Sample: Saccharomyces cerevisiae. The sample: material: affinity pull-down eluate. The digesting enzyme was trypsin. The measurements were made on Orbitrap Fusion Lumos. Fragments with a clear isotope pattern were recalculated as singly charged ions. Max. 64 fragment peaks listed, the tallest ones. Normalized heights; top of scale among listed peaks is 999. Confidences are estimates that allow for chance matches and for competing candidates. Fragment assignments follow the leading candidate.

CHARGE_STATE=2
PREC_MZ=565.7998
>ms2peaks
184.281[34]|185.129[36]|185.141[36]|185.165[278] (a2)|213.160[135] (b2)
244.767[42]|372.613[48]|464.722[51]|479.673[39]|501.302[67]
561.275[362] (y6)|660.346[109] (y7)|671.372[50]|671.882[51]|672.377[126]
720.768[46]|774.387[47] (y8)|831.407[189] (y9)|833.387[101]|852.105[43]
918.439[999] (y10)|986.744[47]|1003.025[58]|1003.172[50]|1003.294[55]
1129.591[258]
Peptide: VLSGNVGNASGR (good)
Calculated mass: 1129.5840 Da; Error: +0.9 ppm; Matched intensity: 63%; Cleavages seen: 5 of 11; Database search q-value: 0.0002; Protein match: Anaphase-promoting complex subunit 1 (APC1, P53886); Residues: 283-294; Protein's organism: Saccharomyces cerevisiae; Precursor neutral mass: 1129.585 Da; Order not shown by the fragments: V1-L2, G7-R12